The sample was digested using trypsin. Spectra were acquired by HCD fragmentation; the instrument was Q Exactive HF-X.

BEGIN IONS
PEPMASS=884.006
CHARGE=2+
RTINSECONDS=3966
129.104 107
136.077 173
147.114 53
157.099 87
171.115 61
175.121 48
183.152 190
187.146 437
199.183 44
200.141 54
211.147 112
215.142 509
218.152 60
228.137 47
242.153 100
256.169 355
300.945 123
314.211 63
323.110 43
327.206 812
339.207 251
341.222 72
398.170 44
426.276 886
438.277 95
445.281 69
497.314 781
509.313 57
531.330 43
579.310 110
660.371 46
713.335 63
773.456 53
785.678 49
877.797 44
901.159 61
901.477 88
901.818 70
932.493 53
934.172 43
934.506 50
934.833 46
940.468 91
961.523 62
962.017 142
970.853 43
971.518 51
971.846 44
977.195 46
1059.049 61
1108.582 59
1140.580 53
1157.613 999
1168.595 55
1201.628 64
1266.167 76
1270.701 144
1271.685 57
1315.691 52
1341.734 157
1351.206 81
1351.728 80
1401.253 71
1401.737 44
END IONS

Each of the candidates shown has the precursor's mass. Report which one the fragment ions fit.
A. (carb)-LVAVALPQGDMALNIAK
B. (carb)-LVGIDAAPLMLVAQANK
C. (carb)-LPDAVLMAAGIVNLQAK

(A)
The counts of b and y ions that match are 13 for A, 5 for B and 3 for C.

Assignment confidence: fairly high, 90%
Fragment annotation:
129.104 → a1
147.114 → y1
157.099 → b1
171.115 → internal VA
183.152 → internal LP-CO
200.141 → y2-H2O
211.147 → internal LP
218.152 → y2
228.137 → internal LN
242.153 → internal AVA
256.169 → b2
314.211 → y3-NH3
327.206 → b3
339.207 → internal LPQ
341.222 → internal LNI
398.170 → internal PQGD
426.276 → b4
445.281 → y4
497.314 → b5
579.310 → y11²⁺
932.493 → y9
1140.580 → y11-NH3
1157.613 → y11
1270.701 → y12
1341.734 → y13